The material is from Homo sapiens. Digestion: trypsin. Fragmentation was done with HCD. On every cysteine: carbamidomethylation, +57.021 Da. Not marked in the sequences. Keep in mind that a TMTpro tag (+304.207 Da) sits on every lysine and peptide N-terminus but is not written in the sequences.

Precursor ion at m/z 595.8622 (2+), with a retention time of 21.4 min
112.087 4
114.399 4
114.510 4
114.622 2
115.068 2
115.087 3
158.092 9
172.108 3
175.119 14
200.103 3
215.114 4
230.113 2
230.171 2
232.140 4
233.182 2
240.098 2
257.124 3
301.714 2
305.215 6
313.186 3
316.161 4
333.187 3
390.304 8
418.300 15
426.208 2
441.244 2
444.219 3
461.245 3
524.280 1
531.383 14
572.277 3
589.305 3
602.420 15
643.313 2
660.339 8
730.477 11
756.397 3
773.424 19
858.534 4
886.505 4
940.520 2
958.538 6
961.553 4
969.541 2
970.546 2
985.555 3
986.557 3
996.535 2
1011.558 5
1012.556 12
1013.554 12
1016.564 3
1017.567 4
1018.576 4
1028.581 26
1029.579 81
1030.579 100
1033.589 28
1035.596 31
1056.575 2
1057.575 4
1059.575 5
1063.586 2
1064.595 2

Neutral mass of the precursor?
Evaluating 2 × (m/z − 1.00728) gives 1189.710 Da.

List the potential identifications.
{"ILAQQTGR": "very high, 99%"}

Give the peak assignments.
y7 = 773.424, b1 = 418.300, b3 = 602.420, b2 = 531.383, y1 = 175.119, b4 = 730.477, y1-NH3 = 158.092, a1 = 390.304, y6 = 660.339, intact tag = 305.215, b5 = 858.534, imm. R-NH3 = 112.087, y2-NH3 = 215.114, y3-NH3 = 316.161, y2 = 232.140, y3 = 333.187, y4 = 461.245, y4-NH3 = 444.219, y5 = 589.305, int(LAQ) = 313.186, y5-NH3 = 572.277, y7-NH3 = 756.397, int(LAQQ) = 441.244, y6-NH3 = 643.313

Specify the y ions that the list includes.
y1, y2, y3, y4, y5, y6 and y7.

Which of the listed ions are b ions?
b1, b2, b3, b4 and b5.